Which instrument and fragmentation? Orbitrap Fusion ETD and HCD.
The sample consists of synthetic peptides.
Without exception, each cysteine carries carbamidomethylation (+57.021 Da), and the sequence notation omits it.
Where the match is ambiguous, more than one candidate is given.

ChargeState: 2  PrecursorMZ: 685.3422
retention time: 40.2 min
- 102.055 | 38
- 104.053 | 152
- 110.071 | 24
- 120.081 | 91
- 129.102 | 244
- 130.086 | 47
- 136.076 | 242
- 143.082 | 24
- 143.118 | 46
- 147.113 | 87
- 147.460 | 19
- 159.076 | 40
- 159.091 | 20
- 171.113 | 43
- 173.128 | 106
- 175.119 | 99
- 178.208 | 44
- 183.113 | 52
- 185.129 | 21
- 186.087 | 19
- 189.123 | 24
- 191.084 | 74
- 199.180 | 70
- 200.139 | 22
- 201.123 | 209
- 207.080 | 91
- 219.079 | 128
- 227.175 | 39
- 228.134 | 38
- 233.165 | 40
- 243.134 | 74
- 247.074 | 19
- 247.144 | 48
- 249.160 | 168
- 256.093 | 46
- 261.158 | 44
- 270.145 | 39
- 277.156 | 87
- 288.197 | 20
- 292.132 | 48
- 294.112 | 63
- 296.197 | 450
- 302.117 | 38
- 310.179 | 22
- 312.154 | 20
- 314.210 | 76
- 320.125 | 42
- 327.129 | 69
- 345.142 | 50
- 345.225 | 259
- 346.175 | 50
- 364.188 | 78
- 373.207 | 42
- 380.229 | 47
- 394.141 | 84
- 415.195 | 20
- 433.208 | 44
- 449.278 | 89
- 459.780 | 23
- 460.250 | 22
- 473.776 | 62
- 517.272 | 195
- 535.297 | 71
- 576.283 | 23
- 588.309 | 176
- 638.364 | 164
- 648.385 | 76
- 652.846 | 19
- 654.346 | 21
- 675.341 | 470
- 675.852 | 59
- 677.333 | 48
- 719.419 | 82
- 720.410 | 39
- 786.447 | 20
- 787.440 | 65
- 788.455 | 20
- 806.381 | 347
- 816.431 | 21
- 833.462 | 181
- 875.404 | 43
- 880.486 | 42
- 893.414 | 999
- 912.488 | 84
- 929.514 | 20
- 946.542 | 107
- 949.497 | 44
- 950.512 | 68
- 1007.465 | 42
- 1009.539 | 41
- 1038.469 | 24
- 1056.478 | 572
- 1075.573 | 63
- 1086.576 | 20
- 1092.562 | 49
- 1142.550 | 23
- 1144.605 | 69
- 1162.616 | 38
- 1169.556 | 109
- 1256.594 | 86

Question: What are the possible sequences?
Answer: LSLYSMSAGDGLR
Certainty: very high, 99%

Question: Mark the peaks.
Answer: Imm-M 104.053; Imm-Y 136.076; int(GL-CO) 143.118; int(SA) 159.076; int(GL) 171.113; a(2) 173.128; y(1) 175.119; b(2)-H2O 183.113; int(SM-CO) 191.084; b(2) 201.123; int(SM) 219.079; int(LY-CO) 249.160; int(LY) 277.156; b(3)-H2O 296.197; b(3) 314.210; y(3) 345.225; int(SLY-H2O) 346.175; int(SLY) 364.188; y(4) 460.250; y(5) 517.272; y(11)-H2O 2+ 576.283; y(6) 588.309; y(7) 675.341; b(6)-H2O 677.333; y(8) 806.381; y(9)-H2O 875.404; y(9) 893.414; y(10)-H2O 1038.469; y(10) 1056.478; y(11) 1169.556; y(12) 1256.594

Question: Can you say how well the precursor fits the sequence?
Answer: -0.7 ppm, based on a calculated m/z of 685.3427.

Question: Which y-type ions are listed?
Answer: y1, y3, y4, y5, y6, y7, y8, y9, y10, y11 and y12.